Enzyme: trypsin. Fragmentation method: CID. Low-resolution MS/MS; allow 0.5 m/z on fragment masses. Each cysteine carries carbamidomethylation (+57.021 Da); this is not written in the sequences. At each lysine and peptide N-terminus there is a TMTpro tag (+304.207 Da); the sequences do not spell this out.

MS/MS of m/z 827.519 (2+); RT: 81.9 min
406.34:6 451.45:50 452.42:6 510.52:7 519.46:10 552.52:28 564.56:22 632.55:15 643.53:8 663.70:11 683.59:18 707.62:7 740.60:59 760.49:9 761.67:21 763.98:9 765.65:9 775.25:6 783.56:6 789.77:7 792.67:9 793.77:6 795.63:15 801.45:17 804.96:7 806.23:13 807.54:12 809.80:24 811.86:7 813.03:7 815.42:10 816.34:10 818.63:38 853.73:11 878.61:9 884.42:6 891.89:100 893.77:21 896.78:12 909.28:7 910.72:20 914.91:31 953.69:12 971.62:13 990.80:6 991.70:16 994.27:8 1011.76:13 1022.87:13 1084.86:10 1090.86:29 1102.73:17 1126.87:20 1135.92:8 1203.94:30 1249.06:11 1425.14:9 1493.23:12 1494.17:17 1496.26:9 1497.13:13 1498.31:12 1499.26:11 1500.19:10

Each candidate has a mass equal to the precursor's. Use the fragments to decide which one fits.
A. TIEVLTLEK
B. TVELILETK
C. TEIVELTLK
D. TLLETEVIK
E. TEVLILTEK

Candidate D.

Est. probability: 0.99
Matched peaks:
y1 451.45
p-H2O^2+ 818.63
b8 1203.94
b7 1090.86
y2 564.56
b4 761.67
y5 893.77
b6 991.70
b3 632.55
y6 1022.87
y8 1249.06
y3 663.70
b2 519.46
y4 792.67
y7 1135.92
b1 406.34
y1 isotope 452.42